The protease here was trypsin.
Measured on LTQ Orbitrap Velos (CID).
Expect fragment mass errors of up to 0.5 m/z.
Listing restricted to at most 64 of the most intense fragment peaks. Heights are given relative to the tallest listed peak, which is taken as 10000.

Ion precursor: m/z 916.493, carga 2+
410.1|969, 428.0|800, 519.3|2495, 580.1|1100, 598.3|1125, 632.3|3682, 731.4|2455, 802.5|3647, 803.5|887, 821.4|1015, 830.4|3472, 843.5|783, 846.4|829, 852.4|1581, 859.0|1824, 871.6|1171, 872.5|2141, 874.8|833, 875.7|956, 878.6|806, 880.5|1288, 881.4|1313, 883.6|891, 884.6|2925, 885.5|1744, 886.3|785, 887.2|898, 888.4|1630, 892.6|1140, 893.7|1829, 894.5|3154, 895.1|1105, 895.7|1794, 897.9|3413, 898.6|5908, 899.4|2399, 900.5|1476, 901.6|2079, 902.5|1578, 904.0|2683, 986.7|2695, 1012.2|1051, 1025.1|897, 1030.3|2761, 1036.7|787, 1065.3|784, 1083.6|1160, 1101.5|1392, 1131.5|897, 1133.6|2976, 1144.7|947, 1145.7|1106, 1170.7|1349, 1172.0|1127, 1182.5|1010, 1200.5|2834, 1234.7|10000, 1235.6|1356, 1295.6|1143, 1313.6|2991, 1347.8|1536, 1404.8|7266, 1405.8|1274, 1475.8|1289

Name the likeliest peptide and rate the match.
DGPSAGITM(+15.99)ALAVISALTK (0.99)

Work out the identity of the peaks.
410.1 b5-H2O+ | 428.0 b5+ | 519.3 y5+ | 598.3 b7+ | 632.3 y6+ | 731.4 y7+ | 802.5 y8+ | 803.5 y8+ 13C | 830.4 y17++ | 846.4 b9+ | 859.0 y18++ | 898.6 y9-NH3+ | 986.7 y10+ | 1030.3 b11+ | 1101.5 b12+ | 1133.6 y11+ | 1182.5 b13-H2O+ | 1200.5 b13+ | 1234.7 y12+ | 1235.6 y12+ 13C | 1295.6 b14-H2O+ | 1313.6 b14+ | 1347.8 y13+ | 1404.8 y14+ | 1405.8 y14+ 13C | 1475.8 y15+

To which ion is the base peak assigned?
m/z 1234.7: y12+, the last 12 residues (TMALAVISALTK), charge 1+.

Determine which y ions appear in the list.
y5, y6, y7, y8, y10, y11, y12, y13, y14, y15, y17 and y18.

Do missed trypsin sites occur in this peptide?
None present.